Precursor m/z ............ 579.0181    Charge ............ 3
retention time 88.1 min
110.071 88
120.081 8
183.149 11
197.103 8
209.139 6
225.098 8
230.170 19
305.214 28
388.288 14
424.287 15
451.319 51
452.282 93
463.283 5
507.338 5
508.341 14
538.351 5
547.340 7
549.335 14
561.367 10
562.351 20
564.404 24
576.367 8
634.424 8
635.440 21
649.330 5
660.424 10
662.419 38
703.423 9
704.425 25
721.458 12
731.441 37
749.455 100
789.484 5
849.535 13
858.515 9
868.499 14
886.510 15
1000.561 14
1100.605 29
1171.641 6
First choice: (tmtpro)-FPLSHVDALK(tmtpro)
Match confidence: 0.99
Runners-up: n/a
Theoretical neutral mass: 1734.0325 Da
Precursor mass error: -0.0 ppm
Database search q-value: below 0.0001
From protein: Ribosomal oxygenase 2 (Riox2, Q8CD15)
Residues: 419-428
Taxon: Mus musculus
Order taken from the database: V6-D7
Peak identities:
110.071 88 immonium H
120.081 8 immonium F
183.149 11 n/a
197.103 8 int(SH-CO)
209.139 6 n/a
225.098 8 int(SH)
230.170 19 n/a
305.214 28 cleaved tag
388.288 14 n/a
424.287 15 a1+
451.319 51 y1+
452.282 93 b1+
463.283 5 n/a
507.338 5 n/a
508.341 14 n/a
538.351 5 n/a
547.340 7 n/a
549.335 14 b2+
561.367 10 n/a
562.351 20 n/a
564.404 24 y2+
576.367 8 n/a
634.424 8 a3+
635.440 21 y3+
649.330 5 int(PLSHVD)
660.424 10 n/a
662.419 38 b3+
703.423 9 n/a
704.425 25 n/a
721.458 12 a4+
731.441 37 b4-H2O+
749.455 100 b4+
789.484 5 n/a
849.535 13 y5+
858.515 9 a5+
868.499 14 b5-H2O+
886.510 15 b5+
1000.561 14 n/a
1100.605 29 b7+
1171.641 6 b8+

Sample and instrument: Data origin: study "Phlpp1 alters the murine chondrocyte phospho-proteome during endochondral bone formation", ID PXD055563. The sample originates from Mus musculus. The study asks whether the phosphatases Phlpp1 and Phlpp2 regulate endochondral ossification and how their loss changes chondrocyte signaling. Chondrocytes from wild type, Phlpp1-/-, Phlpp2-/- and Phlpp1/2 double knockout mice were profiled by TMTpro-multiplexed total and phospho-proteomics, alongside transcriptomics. The sample was digested using trypsin. The mass spectrometer used for acquisition was Orbitrap Fusion Lumos.